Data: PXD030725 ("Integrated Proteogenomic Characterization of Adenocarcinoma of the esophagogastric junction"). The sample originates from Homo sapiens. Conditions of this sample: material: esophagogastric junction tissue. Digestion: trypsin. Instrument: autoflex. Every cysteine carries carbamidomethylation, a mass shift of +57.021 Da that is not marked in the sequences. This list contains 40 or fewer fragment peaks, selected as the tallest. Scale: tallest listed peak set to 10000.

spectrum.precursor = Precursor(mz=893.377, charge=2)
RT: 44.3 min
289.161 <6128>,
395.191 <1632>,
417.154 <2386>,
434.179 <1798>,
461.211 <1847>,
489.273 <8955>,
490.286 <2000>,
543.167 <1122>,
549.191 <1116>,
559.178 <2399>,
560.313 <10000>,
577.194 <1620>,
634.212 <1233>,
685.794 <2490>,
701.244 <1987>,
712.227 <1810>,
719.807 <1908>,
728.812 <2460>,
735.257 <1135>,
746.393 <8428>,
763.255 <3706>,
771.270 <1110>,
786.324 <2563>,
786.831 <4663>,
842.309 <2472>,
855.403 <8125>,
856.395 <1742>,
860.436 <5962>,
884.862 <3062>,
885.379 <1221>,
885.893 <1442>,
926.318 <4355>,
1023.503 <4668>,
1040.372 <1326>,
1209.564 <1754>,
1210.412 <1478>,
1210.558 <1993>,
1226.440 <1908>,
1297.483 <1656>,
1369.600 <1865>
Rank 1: DVDSCGEYNWATVGGR 0.99
Modifications: only the fixed ones; Formula: C74H108N22O28S; Protein: Lymphocyte antigen 75 (LY75, O60449); Position in protein: 562-577; Protein's organism: Homo sapiens; Neutral mass: 1784.739 Da; Order not fixed by the main ion series: D1-V2, T12-V13, G14-R16
Annotation: y6 = 560.313, y5 = 489.273, y7 = 746.393, y3 = 289.161, y8 = 860.436, y9 = 1023.503, y14(2+) M+1 = 786.831, b8 = 926.318, b7 = 763.255, parent-NH3(2+) = 884.862, y14(2+) = 786.324, y13(2+) = 728.812, b5-H2O = 559.178, b4 = 417.154, y11 M+1 = 1210.558, y13-H2O(2+) = 719.807, b10 = 1226.440, y12 = 1369.600, y11 = 1209.564, b11 = 1297.483, b5 = 577.194, b9 = 1040.372, b6 = 634.212, a7 = 735.257